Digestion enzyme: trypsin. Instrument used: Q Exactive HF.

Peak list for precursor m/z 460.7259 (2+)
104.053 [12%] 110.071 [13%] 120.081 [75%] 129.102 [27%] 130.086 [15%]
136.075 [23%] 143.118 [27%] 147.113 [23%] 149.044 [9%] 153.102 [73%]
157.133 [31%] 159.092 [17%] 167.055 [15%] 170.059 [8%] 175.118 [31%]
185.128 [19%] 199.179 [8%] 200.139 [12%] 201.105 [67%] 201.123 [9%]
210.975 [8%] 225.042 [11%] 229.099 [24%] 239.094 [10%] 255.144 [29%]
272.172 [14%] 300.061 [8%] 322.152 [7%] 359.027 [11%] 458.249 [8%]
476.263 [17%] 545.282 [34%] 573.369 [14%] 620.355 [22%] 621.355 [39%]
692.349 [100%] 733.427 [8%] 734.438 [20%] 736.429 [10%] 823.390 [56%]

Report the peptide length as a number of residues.
Peptide length = 7 residues.

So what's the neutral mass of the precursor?
M = (m/z − 1.00728) × 2 = 919.437 Da.

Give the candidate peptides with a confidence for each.
1) PMFSWPR [firm, 99%]

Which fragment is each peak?
175.118	y1
272.172	y2
458.249	y3
545.282	y4
692.349	y5
823.390	y6
229.099	b2
255.144	y2-17
201.105	a2
104.053	immonium M
120.081	immonium F
159.092	immonium W